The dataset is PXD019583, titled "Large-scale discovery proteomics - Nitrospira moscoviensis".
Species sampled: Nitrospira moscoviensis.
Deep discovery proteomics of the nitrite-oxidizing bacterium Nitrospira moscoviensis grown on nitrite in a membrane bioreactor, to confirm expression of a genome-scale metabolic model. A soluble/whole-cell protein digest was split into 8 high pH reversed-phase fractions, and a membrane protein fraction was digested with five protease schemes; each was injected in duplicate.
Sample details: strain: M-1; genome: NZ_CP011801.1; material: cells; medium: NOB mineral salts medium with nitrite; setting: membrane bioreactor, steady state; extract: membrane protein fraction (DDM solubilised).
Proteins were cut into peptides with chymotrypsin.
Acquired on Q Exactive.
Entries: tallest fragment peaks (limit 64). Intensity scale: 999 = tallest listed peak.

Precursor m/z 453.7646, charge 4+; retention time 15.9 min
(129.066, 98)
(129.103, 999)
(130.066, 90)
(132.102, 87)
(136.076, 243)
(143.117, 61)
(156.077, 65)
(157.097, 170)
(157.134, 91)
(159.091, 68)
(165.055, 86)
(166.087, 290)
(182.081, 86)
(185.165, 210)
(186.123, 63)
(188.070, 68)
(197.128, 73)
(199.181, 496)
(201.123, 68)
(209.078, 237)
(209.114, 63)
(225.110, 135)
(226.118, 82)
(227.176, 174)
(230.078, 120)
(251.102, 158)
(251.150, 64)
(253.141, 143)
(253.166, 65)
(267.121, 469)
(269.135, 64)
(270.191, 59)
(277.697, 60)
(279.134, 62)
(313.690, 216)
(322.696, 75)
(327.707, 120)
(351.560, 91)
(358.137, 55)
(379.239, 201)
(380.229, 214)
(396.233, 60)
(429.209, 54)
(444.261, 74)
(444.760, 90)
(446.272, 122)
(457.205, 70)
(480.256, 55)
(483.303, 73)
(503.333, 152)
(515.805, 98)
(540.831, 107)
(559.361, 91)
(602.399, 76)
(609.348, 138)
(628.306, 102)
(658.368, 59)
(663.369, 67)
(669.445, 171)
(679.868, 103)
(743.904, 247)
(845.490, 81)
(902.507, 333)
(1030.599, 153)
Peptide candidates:
1) ILVGADNVKGNEVSRIK: secure
Modified residues: none
Theoretical neutral mass: 1811.0265 Da
Precursor error: +1.5 ppm
Intensity explained: 34%
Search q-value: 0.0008
Precursor neutral mass: 1811.029 Da
Specificity: one end was not made by the enzyme
Ion assignments:
ion	m/z
y1-H2O	129.103
a2	199.181
b2	227.176
int. GADN	358.137
int. KGNE	429.209
y4	503.333
y9^2	515.805
y5	602.399
y12^2	679.868
y14^2	743.904
y7	845.490
y8	902.507
y9	1030.599